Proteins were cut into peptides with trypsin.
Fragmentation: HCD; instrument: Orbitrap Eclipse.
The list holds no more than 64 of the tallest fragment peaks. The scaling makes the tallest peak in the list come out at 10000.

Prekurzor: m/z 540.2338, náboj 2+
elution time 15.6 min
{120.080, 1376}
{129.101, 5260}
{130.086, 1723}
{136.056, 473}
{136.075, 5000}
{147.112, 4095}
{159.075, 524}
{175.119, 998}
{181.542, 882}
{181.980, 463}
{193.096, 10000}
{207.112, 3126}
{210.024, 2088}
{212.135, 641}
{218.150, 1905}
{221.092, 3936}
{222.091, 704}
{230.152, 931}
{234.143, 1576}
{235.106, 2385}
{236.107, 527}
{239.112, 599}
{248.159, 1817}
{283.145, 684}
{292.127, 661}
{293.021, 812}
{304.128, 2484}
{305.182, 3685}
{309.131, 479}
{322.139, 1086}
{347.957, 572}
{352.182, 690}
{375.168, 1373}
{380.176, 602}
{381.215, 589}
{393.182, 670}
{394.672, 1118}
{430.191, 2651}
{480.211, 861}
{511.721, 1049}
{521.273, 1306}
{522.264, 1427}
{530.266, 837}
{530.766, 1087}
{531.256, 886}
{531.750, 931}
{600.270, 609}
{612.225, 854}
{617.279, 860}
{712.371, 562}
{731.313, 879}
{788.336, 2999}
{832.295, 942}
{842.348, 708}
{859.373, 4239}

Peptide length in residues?
Its length is 10 residues.

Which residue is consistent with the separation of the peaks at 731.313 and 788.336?
The match is glycine (G): gap 57.023, residue mass 57.021.

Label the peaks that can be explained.
* 193.096 = a2
* 129.101 = y1-H2O
* 136.075 = imm. Y
* 859.373 = y8
* 147.112 = y1
* 221.092 = b2
* 207.112 = int(YA-CO)
* 788.336 = y7
* 430.191 = y8++
* 235.106 = int(YA)
* 248.159 = y2
* 130.086 = y1-NH3
* 394.672 = y7++
* 511.721 = y9++
* 832.295 = b8
* 230.152 = y2-H2O
* 731.313 = y6
* 480.211 = y4
* 617.279 = y5
* 842.348 = y8-NH3
* 292.127 = b3
* 309.131 = int(GNH)

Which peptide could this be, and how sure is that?
- GYAGNHCETK | very strong, 99%

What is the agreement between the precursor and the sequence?
Theoretical m/z 540.2324; mass error +2.6 ppm.

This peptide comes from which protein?
Lactadherin (MFGE8, Q08431), residues 60 to 69.

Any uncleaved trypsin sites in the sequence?
Missed cleavages: none.

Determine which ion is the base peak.
The annotation at m/z 193.096 is a2, which stands for the first 2 residues (GY), charge 1+, minus CO.